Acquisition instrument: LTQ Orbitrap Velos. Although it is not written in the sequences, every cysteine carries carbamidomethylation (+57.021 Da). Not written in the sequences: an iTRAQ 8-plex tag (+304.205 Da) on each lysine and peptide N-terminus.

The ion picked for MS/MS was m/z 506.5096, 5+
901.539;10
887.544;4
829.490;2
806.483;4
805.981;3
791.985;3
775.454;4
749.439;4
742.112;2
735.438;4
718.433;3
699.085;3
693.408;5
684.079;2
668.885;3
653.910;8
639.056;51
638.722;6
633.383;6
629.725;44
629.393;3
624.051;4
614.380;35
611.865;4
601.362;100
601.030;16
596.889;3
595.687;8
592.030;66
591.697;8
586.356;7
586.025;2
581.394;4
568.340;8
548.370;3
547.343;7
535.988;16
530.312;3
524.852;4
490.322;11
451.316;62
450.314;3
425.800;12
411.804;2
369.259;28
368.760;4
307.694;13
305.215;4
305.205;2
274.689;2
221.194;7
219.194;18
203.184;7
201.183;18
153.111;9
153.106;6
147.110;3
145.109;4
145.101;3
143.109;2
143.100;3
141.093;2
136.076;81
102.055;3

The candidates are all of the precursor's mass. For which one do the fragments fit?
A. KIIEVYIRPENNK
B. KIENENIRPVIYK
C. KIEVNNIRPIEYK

The answer is B.

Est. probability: 99%
Fragment matches:
451.316,y1+
614.380,y2+
307.694,y2++
596.889,y7++
653.910,y8++
718.433,y9++
775.454,y10++
369.259,b1++
425.800,b2++
490.322,b3++
547.343,b4++
611.865,b5++
668.885,b6++
535.988,b8+++
568.340,b9+++
901.539,b10++
601.362,b10+++
639.056,b11+++
693.408,b12+++
102.055,immonium E
136.076,immonium Y
305.215,cleaved tag